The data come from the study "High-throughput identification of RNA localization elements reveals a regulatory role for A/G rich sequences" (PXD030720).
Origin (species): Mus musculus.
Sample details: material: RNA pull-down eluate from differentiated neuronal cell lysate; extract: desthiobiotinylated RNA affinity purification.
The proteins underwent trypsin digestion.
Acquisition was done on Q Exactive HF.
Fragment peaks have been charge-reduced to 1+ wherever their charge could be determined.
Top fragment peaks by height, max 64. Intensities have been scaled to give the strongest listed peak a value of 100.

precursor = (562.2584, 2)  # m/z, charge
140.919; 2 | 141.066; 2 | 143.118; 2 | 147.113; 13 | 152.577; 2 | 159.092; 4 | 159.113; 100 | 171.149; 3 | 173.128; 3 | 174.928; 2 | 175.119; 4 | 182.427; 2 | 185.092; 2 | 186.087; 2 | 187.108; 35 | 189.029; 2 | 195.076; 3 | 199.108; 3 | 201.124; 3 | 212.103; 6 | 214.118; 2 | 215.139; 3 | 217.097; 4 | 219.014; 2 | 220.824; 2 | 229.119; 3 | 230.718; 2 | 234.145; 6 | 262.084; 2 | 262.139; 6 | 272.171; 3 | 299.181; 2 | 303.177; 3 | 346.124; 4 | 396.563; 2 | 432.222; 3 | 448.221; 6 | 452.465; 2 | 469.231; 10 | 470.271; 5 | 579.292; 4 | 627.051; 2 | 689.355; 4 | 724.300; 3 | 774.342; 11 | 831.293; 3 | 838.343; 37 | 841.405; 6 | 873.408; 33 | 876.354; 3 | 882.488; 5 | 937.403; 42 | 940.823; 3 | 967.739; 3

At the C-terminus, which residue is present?
K = lysine.

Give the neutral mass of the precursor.
First m/z − 1.00728, then × 2: 1122.502 Da.

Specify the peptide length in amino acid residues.
It has 9 residues.

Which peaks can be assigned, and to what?
y1 147.113, y2 262.139, y3 448.221, y5 724.300, y6 838.343, y7 937.403, b2 187.108, y6-CH4SO 774.342, y7-CH4SO 873.408, a2 159.113, internal VN 214.118, internal NM[Oxidation] 262.084, immonium W 159.092

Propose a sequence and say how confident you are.
SVVNM[Oxidation]EWDK
Estimated confidence: 0.99